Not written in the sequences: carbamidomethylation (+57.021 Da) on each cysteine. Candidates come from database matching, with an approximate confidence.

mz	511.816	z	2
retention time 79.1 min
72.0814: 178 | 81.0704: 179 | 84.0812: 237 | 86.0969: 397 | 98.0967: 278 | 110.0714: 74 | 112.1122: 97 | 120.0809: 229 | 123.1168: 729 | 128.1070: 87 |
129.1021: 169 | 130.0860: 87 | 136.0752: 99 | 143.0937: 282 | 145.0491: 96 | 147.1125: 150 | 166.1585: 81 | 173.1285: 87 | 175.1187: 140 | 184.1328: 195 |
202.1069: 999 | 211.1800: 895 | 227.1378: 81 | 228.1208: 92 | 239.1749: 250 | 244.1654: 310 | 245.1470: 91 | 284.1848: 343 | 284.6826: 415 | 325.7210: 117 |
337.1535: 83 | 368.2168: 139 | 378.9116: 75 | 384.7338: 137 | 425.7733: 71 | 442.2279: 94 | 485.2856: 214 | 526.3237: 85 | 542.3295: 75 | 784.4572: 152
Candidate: (+26)-LVEIAQVPK (prob. 0.85)
Mods: an acetaldehyde adduct on the N-terminus; Intensity explained: 39%; Backbone bonds with an ion: 5 of 8; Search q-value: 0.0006; Protein match: UTP--glucose-1-phosphate uridylyltransferase (Ugp2, Q91ZJ5); Precursor neutral mass: 1021.617 Da
Peak annotations:
72.0814  imm. V
84.0812  imm. K-NH3
86.0969  imm. L/I
112.1122  a1
129.1021  y1-H2O
130.0860  y1-NH3
147.1125  y1
211.1800  a2
227.1378  y2-NH3
239.1749  b2
244.1654  y2
368.2168  b3
442.2279  EIAQ internal
542.3295  y5
784.4572  y7

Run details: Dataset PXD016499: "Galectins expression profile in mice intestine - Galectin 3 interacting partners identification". Organism: Mus musculus. Recorded for this sample: strain: C57BL/6; material: jejunum enterocytes. Digested with trypsin. For these spectra the fragmentation method was HCD.